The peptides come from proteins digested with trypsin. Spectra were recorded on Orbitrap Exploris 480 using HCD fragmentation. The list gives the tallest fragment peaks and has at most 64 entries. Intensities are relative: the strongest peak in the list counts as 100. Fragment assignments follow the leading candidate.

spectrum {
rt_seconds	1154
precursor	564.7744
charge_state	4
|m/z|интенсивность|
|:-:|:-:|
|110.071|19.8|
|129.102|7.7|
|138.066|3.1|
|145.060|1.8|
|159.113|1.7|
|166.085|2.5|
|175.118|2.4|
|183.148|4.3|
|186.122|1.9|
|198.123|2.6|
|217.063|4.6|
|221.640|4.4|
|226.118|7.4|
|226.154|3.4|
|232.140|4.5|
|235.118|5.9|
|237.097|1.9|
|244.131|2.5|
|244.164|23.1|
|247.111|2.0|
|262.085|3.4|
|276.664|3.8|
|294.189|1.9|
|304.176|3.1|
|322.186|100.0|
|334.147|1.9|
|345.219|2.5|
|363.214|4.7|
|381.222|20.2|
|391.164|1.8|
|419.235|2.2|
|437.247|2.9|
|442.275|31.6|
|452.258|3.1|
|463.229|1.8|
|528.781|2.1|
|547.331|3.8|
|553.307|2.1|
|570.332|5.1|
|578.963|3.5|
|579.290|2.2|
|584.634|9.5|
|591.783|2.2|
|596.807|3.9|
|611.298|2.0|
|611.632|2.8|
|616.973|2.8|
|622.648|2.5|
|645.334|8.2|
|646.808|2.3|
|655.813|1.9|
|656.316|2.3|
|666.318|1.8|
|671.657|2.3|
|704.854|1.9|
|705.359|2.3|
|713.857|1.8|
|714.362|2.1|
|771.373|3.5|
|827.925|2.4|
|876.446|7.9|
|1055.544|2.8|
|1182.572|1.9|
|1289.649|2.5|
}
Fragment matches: y1 175.118; y2 232.140; y3 345.219; y4 442.275; y4(2+) 221.640; y5 570.332; y11 1055.544; y12(2+) 596.807; y13 1289.649; y13(2+) 645.334; y14(2+) 713.857; y15(2+) 771.373; y16(2+) 827.925; y17(2+) 876.446; y17(3+) 584.634; y18(3+) 622.648; y19(3+) 671.657; b2 145.060; b3 244.131; b4 391.164; y5-NH3 553.307; y14-H2O(2+) 704.854; y14-NH3(2+) 705.359; b3-H2O 226.118; int PIDH 463.229; H immonium 110.071; y14(2+) iso1 714.362
Peptide: GSVM[Oxidation]NPIDHPHGGGEGKQPIGR (very high)
Elemental formula: C94H150N32O31S
Theoretical neutral mass: 2255.0865 Da
Error: -8.0 ppm
Bond coverage: 15 of 21
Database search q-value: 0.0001
Residues the ladder does not order: G1-S2, G12-K17